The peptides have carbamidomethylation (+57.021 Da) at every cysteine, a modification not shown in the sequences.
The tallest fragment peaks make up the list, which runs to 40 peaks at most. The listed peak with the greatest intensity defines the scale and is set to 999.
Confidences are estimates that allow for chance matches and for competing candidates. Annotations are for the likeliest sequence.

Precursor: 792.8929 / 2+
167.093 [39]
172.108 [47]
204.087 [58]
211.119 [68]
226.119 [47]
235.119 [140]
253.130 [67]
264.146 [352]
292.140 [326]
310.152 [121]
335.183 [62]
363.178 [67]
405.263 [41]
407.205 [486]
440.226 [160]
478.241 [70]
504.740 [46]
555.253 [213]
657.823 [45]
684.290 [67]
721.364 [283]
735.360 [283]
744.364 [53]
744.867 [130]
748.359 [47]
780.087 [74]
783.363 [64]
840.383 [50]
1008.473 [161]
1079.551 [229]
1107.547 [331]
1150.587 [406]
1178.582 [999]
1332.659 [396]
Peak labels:
* 211.12 = b2-NH3
* 226.12 = internal GPA
* 235.12 = y2-H2O
* 253.13 = y2
* 292.14 = y3-H2O
* 310.15 = y3
* 363.18 = internal APGH
* 407.21 = y4
* 440.23 = b4
* 478.24 = y5
* 504.74 = b10^2+
* 555.25 = b5
* 657.82 = b14-H2O^2+
* 684.29 = b6
* 735.36 = b15^2+
* 783.36 = b7
* 840.38 = b8
* 1008.47 = b10
* 1079.55 = a11
* 1107.55 = b11
* 1150.59 = a12
* 1178.58 = b12
* 1332.66 = b14
Putative peptide: ARPDDEVGPAVAPGHP (0.99)
Theoretical neutral mass: 1583.7692 Da; Mass error: +1.3 ppm; Intensity explained: 80%; Bond coverage: 11 of 15; Source protein: Choline/ethanolamine transporter FLVCR1 (Flvcr1, B2RXV4); Protein positions: 2-17; Taxon: Mus musculus; Observed mass: 1583.771 Da

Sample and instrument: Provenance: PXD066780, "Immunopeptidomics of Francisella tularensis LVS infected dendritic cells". Measurement was carried out with no protease digestion. The instrument was Q Exactive.